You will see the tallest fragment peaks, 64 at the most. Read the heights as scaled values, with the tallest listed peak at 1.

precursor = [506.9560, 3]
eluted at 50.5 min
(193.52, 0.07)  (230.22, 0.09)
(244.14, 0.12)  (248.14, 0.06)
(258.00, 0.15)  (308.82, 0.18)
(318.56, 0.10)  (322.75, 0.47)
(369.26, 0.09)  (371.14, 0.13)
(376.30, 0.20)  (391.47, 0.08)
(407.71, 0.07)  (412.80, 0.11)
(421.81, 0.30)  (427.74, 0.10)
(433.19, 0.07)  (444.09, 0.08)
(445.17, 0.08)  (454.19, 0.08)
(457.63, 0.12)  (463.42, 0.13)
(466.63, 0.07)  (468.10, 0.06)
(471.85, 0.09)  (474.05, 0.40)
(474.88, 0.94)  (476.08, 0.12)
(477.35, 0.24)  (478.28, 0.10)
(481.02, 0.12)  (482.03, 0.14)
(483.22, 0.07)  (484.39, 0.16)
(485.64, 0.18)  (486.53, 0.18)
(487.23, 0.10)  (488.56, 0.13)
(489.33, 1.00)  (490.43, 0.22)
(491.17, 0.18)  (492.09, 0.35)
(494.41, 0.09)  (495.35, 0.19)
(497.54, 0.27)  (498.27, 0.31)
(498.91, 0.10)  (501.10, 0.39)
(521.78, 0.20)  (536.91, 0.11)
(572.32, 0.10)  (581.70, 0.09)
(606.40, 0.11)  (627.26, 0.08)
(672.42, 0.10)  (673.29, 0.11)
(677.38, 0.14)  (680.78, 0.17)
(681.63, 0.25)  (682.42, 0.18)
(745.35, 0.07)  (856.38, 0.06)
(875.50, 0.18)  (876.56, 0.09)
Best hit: [TMT6plex]-REEPTAETK[TMT6plex], probability 99%
Modifications: a TMT 6/10/11-plex tag on the N-terminus and a TMT 6/10/11-plex tag on K9; Calculated mass: 1517.8455 Da; Mass error: +0.4 ppm; Share of listed intensity explained: 29%; Cleavages seen: 7 of 8; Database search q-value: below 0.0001; Species: Homo sapiens; Stretches of unproven order: none
Peak annotations: 193.52 (b1(2+)), 322.75 (b3(2+)), 371.14 (b4(2+)), 376.30 (y1), 421.81 (b5(2+)), 457.63 (b6(2+)), 477.35 (y2), 478.28 (y2 13C), 487.23 (a2), 498.27 (b2-NH3), 501.10 (p-H2O(3+)), 521.78 (b7(2+)), 572.32 (b8(2+)), 606.40 (y3), 677.38 (y4), 875.50 (y6), 876.56 (y6 13C)

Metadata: Material from Homo sapiens was analysed. The peptides result from digestion with trypsin. Run on Orbitrap Fusion, fragmented with CID. Low-resolution MS/MS; allow 0.5 m/z on fragment masses.